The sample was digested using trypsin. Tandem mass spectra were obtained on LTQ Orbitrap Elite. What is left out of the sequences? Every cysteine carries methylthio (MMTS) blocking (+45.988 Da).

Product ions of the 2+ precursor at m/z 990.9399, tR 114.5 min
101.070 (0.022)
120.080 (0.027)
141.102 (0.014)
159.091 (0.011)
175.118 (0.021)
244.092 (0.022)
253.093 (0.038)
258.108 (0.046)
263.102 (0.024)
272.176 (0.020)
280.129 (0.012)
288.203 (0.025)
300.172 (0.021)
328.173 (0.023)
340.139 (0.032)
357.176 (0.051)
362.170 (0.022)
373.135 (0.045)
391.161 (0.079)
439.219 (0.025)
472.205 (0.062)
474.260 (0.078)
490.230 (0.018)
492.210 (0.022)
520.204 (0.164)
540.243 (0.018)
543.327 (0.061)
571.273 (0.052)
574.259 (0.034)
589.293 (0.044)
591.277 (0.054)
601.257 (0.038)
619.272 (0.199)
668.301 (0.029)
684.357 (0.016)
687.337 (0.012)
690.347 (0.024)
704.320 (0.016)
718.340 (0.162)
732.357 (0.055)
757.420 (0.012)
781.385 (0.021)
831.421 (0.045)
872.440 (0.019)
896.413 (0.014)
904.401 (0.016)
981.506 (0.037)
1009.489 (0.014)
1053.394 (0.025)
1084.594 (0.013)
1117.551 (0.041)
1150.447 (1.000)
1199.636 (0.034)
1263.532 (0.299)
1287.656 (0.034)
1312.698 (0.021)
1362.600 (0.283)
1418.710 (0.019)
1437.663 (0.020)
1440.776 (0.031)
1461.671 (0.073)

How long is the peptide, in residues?
A total of 17 residues.

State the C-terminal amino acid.
Arginine, written R.

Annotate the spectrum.
101.070 immonium Q
120.080 immonium F
175.118 y1
244.092 int. DQ
258.108 int. QE
263.102 b2
288.203 y2
357.176 int. QEV
373.135 int. DQE
391.161 b3
472.205 int. DQEV
492.210 a4
520.204 b4
589.293 y5
591.277 a5
601.257 b5-H2O
619.272 b5
690.347 a6
704.320 y6
718.340 b6
831.421 b7
904.401 y8
1053.394 y9
1150.447 y10
1263.532 y11
1362.600 y12
1461.671 y13

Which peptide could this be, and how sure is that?
FDQEVVIPCAEDDGEIR
Chance of being right: 0.99

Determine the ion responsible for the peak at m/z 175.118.
m/z 175.118 corresponds to y1, i.e. the last residue (R), charge 1+.

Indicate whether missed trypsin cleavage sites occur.
Zero.